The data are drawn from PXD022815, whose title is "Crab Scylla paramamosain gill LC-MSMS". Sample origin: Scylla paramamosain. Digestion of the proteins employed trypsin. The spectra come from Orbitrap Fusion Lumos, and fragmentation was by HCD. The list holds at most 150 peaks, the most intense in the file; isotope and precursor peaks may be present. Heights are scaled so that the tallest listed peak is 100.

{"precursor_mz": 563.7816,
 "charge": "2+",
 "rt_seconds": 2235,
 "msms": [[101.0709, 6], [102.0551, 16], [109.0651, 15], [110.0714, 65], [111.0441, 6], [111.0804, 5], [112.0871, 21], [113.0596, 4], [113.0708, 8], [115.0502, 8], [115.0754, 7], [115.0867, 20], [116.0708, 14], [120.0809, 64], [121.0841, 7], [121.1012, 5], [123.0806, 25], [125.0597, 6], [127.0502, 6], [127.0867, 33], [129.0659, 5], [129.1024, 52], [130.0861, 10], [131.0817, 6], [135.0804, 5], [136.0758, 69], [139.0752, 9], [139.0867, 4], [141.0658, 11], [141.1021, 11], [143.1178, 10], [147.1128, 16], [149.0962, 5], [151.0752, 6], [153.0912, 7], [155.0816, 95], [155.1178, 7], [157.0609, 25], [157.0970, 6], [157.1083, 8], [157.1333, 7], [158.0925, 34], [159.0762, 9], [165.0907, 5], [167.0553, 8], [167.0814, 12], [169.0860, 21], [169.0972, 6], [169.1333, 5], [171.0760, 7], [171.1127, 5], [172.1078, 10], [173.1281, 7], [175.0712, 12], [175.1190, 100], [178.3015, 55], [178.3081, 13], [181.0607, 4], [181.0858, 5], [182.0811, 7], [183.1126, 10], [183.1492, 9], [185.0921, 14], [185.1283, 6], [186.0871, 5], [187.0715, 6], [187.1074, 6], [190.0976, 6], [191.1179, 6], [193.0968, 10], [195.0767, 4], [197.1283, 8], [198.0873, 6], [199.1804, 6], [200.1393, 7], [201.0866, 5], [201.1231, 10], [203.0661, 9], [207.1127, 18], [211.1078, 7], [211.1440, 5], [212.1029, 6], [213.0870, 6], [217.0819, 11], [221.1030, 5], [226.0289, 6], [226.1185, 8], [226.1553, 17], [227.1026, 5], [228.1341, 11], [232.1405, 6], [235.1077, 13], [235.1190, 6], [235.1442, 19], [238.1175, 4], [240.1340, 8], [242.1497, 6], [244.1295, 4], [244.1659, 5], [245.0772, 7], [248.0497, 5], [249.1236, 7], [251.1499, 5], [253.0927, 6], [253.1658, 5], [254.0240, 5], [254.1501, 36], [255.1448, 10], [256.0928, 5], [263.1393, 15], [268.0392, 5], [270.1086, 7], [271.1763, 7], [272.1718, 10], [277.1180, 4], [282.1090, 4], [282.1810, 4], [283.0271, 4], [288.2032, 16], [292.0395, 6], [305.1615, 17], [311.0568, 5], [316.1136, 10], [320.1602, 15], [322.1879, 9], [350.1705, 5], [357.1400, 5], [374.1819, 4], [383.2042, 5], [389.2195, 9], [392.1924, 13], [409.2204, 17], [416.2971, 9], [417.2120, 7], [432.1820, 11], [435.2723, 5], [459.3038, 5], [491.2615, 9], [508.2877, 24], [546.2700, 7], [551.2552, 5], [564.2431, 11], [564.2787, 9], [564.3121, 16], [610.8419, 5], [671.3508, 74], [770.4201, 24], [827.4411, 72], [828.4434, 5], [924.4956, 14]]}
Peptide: SDPGVYVSFR - 99%
PTMs: none
Backbone bonds with an ion: 8 of 9
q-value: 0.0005
Stretches of unproven order: S1-D2
Fragment assignments: 112.0871 -> imm R-NH3 | 120.0809 -> imm F | 121.0841 -> imm F M+1 | 136.0758 -> imm Y | 157.1083 -> y1-H2O | 158.0925 -> y1-NH3 | 175.0712 -> a2 | 175.1190 -> y1 | 203.0661 -> b2 | 254.1501 -> PGV internal | 270.1086 -> DPG internal | 282.1090 -> b3-H2O | 305.1615 -> y2-NH3 | 320.1602 -> GVY internal | 322.1879 -> y2 | 350.1705 -> YVS internal | 357.1400 -> b4 | 392.1924 -> y3-NH3 | 409.2204 -> y3 | 417.2120 -> PGVY internal | 491.2615 -> y4-NH3 | 508.2877 -> y4 | 671.3508 -> y5 | 770.4201 -> y6 | 827.4411 -> y7 | 828.4434 -> y7 M+1 | 924.4956 -> y8